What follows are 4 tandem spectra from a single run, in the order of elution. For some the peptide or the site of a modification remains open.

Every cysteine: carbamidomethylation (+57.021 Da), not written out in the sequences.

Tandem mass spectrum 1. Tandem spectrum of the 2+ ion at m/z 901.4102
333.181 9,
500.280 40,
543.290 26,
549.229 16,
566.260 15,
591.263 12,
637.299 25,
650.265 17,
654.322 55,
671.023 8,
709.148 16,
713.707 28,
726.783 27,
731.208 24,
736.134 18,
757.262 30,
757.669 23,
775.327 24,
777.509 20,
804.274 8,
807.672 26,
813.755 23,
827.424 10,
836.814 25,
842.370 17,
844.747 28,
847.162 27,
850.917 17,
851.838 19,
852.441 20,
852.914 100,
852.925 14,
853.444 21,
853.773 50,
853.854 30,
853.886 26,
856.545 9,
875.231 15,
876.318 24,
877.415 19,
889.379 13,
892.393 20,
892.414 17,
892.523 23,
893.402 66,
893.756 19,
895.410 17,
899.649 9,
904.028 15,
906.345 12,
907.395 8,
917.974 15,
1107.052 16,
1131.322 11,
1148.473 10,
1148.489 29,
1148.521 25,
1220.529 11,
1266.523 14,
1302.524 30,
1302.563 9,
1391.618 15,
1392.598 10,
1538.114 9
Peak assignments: y5 (500.280), b6-NH3 (566.260), b7-NH3 (637.299), b7 (654.322), y8 (827.424), b10-H3PO4 (877.415), precursor-H2O 2+ (892.414), y11 (1148.489), b13 (1302.524)
Leading candidate: PSQVNGAPGS[Phospho]PTEPAGQK, probability 0.35 / PSQVNGAPGSPT[Phospho]EPAGQK, probability 0.20 / something else, probability 0.45
The site of the modification is ambiguous.
Precursor neutral mass: 1800.806 Da

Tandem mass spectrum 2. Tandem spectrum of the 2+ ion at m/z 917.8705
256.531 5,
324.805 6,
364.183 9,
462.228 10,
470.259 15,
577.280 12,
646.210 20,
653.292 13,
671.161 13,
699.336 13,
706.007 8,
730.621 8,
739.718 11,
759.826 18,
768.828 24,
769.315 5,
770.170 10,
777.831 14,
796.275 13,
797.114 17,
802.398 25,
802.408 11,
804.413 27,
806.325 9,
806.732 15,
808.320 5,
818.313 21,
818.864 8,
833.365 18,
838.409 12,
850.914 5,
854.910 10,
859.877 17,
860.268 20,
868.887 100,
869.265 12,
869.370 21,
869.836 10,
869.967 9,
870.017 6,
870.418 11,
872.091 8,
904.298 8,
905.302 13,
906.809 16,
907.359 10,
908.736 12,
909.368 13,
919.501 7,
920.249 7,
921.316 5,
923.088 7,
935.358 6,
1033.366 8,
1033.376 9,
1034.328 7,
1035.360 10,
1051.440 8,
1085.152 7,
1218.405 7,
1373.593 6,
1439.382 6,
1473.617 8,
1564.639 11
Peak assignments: b3 (364.183), y4 (462.228), b5 (646.210), y13-H3PO4 2+ (768.828), y7 (802.408), b7-H3PO4 (806.325), precursor-H3PO4 2+ (868.887), b7 (904.298), precursor-NH3 2+ (909.368), b8-H3PO4 (935.358), y12-H3PO4 (1373.593)
Leading candidate: TVYS[Phospho]DEEEPKDESAR, probability 0.70 / T[Phospho]VYSDEEEPKDESAR, probability 0.15 / something else, probability 0.15
The site of the modification is ambiguous.
Precursor neutral mass: 1833.726 Da

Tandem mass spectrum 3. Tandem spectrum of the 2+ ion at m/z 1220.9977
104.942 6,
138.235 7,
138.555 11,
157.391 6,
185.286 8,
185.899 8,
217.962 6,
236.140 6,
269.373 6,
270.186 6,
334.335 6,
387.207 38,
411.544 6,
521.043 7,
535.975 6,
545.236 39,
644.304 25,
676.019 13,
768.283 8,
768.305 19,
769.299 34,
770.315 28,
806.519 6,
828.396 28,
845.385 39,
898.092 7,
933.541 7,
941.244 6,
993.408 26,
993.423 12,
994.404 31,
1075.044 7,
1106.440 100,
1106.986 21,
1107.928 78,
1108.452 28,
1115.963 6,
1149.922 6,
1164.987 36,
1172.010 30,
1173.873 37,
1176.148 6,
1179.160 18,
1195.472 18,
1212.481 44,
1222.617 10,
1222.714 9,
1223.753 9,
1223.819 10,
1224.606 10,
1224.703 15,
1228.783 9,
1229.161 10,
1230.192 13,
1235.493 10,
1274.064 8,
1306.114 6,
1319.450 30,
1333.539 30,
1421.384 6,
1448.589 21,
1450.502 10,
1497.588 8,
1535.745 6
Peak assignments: b5 (545.236), b6 (644.304), y6 (768.305), b8 (845.385), y8 (993.408), y8 iso1 (994.404), y20 2+ (1106.440), y9 (1108.452), precursor-H3PO4 2+ (1172.010), y10 (1195.472), precursor-NH3 2+ (1212.481), b13 (1333.539), b14 (1448.589)
Leading candidate: TQPSMVSNPGSCSDPQPS[Phospho]PEMK, probability 0.40 / something else, probability 0.60
Precursor neutral mass: 2439.981 Da

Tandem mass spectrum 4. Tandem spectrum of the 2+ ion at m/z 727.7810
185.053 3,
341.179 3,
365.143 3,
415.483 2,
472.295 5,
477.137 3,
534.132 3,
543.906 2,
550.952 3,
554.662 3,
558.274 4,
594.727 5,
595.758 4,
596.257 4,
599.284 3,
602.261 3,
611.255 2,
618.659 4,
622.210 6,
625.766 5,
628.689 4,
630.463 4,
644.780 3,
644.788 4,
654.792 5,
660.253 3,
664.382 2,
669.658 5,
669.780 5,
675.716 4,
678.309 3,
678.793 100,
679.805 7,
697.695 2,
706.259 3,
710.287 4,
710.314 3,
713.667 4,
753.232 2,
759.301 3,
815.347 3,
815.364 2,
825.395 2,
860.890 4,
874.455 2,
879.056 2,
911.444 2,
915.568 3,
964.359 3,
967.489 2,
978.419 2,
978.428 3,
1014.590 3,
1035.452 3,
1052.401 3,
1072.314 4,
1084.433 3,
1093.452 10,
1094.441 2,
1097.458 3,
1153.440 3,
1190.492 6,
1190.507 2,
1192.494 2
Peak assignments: b4 (477.137), y10 2+ (595.758), y10 2+ iso1 (596.257), y5 (599.284), precursor-H3PO4 2+ (678.793), y6-H2O (710.314), y7 (815.364), y8 (978.428), b9-H3PO4 (1052.401), y9 (1093.452), y10 (1190.507)
Leading candidate: S[Phospho]PPDYSEYMTGK, probability 0.85 / something else, probability 0.15
Precursor neutral mass: 1453.547 Da
Order not fixed by the main ion series: S1-P2, S6-E7, Y8-K12

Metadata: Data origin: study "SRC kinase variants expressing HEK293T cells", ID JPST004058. Taxon: Homo sapiens. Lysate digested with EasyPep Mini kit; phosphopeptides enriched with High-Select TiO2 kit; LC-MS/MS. Recorded for this sample: strain: HEK293T; material: cell lysate; extract: TiO2 phosphopeptide enrichment. Digest: trypsin.